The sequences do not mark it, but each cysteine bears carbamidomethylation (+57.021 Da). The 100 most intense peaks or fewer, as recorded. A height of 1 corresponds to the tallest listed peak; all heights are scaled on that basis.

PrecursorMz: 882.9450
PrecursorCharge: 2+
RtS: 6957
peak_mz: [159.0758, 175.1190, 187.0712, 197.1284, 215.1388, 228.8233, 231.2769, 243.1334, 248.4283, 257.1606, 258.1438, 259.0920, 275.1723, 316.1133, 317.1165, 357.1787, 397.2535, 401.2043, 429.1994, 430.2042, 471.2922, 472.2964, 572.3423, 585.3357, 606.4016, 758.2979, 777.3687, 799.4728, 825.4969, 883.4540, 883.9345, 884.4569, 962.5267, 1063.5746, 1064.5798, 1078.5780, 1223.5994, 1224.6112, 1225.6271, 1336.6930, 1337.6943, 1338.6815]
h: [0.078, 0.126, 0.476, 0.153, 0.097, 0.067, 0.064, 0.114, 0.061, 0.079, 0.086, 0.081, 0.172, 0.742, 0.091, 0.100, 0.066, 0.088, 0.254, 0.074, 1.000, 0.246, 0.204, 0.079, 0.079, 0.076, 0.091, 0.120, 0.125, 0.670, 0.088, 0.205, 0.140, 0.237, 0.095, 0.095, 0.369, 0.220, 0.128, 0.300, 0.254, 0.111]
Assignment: GEEILCTYNLTPVQK
Posterior probability: 99%
Mods: only the fixed ones
Error: -0.5 ppm
Cleavages seen: 10 of 14
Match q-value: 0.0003
Species: Aquifex aeolicus
Observed mass: 1763.875 Da
Residues the ladder does not order: G1-E2, N9-L10, P12-V13, Q14-K15
Assignments:
159.0758,a2
187.0712,b2
197.1284,internal PV
215.1388,internal LT
243.1334,internal EI
257.1606,y2-H2O
258.1438,y2-NH3
259.0920,internal EE
275.1723,y2
316.1133,b3
317.1165,b3 iso1
401.2043,a4
429.1994,b4
430.2042,b4 iso1
471.2922,y4
472.2964,y4 iso1
572.3423,y5
799.4728,y7
962.5267,y8
1063.5746,y9
1064.5798,y9 iso1
1223.5994,y10
1224.6112,y10 iso1
1336.6930,y11
1337.6943,y11 iso1

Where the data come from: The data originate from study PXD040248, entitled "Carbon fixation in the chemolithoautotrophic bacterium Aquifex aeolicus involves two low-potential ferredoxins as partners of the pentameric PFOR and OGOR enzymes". Organism(s): Aquifex aeolicus. Conditions of this sample: strain: VF5; material: cells; medium: SME mineral medium with thiosulfate under H2/CO2; time: late exponential phase; extract: total protein extract (5% SDS), S-Trap digestion. Proteins were digested with trypsin. Fragmentation by HCD; spectra measured on Q Exactive.